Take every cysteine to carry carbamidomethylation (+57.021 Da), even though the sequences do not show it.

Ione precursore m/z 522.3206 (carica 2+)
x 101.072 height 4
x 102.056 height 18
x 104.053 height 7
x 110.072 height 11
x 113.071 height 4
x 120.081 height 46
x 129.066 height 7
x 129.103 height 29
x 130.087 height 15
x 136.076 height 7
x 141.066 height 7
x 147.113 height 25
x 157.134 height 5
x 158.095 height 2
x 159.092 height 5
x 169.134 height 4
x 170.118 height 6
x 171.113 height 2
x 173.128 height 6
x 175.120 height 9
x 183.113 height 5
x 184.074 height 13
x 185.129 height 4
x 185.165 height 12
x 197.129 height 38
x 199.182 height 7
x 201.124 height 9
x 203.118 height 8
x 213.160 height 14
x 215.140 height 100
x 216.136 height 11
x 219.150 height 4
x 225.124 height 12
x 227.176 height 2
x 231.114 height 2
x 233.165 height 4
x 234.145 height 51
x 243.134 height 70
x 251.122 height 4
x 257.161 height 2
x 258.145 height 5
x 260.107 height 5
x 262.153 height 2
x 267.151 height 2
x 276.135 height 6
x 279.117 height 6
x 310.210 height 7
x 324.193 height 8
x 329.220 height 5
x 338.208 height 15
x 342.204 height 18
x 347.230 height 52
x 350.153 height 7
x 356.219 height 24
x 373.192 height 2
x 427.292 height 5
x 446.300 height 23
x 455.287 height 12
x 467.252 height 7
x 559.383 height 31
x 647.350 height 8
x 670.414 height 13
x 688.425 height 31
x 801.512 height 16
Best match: ELLELVLSK (confidence 0.99)
PTMs: none
Molecular formula: C48H86N10O15
Precursor mass error: -0.7 ppm
Residues the ladder does not order: E1-L2
Annotation: 102.056 is a1+, 129.103 is y1-H2O+, 130.087 is y1-NH3+, 147.113 is y1+, 173.128 is internal-LS-CO, 183.113 is internal-LS-H2O, 185.165 is internal-LV-CO, 199.182 is internal-LL-CO, 201.124 is internal-LS, 213.160 is internal-LV, 215.140 is a2+, 216.136 is y2-H2O+, 225.124 is b2-H2O+, 227.176 is internal-LL, 234.145 is y2+, 243.134 is b2+, 324.193 is internal-ELV-H2O, 329.220 is y3-H2O+, 338.208 is b3-H2O+, 342.204 is internal-ELV, 347.230 is y3+, 356.219 is b3+, 446.300 is y4+, 455.287 is internal-LELV, 467.252 is b4-H2O+, 559.383 is y5+, 670.414 is y6-H2O+, 688.425 is y6+, 801.512 is y7+

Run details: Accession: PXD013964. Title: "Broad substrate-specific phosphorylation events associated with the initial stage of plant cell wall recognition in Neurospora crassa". The origin of the sample is Neurospora crassa. Recorded for this sample: strain: FGSC 2489; genotype: wild type; medium: Vogel's salts, pre-grown on 2% sucrose; treatment: D-xylose; dose: 2 mM; time: 2 minute. The protease used was trypsin. Tandem mass spectra were obtained on Q Exactive.